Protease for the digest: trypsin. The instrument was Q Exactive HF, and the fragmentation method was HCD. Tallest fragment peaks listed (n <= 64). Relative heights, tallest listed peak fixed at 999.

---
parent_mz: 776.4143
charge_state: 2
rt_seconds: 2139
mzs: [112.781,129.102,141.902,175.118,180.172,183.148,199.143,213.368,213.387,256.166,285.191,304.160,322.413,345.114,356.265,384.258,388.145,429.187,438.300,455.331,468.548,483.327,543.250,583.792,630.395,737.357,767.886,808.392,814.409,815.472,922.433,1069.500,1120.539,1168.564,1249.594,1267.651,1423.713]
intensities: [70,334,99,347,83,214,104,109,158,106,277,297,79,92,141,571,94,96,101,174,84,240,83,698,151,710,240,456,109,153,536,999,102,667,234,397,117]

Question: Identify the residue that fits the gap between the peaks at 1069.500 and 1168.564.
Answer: For a gap of 99.064, the match is valine (V), with residue mass 99.068.

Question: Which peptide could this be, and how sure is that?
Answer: KGVVVFNAPYSNTR
Estimated confidence: near certain, 99%
Not ruled out: none

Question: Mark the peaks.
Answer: 175.118 y1, 737.357 y6, 808.392 y7, 922.433 y8, 1069.500 y9, 1168.564 y10, 1267.651 y11, 1423.713 y13, 285.191 b3, 384.258 b4, 483.327 b5, 630.395 b6, 815.472 b8, 356.265 a4, 455.331 a5, 199.143 internal VV, 256.166 internal GVV

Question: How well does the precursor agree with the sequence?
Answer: By calculation the m/z is 776.4175, which means an error of -4.2 ppm.

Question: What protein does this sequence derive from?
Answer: D-3-phosphoglycerate dehydrogenase (CJ263_17840, A0A223V9C5, Maribacter cobaltidurans), residues 319 to 332 (not unique: other genes encoding it, 1).